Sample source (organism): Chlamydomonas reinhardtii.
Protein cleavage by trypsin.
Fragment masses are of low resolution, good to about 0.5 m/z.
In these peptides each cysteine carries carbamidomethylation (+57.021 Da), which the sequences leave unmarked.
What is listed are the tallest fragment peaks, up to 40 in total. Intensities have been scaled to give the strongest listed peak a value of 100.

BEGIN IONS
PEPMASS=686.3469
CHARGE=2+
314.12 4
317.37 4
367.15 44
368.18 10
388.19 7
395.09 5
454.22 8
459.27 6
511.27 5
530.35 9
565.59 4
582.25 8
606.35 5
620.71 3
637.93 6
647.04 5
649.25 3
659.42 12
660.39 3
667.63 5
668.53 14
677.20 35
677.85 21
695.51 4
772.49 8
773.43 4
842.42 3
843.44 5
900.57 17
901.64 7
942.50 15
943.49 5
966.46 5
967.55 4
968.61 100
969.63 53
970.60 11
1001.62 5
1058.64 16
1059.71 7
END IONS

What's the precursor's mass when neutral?
1370.679 Da, the result of (m/z minus 1.00728) times 2.

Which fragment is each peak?
317.37 [y3], 388.19 [y4], 459.27 [y5], 530.35 [y6], 659.42 [y7], 772.49 [y8], 843.44 [y9], 900.57 [y10], 1001.62 [y11], 1058.64 [y12], 565.59 [y13^2], 314.12 [b5], 842.42 [b11], 454.22 [b7-18], 511.27 [b8-18], 582.25 [b9-18], 695.51 [b10-18], 966.46 [b13-18], 677.20 [parent-18^2], 660.39 [y7+i], 773.43 [y8+i], 901.64 [y10+i], 1059.71 [y12+i]

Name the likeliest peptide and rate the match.
* GGGAAGTGALEAAAAAR (99%)

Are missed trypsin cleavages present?
Zero.

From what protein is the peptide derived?
Uncharacterized protein (CHLRE_07g316400v5, A0A2K3DIQ3), residues 346 to 362.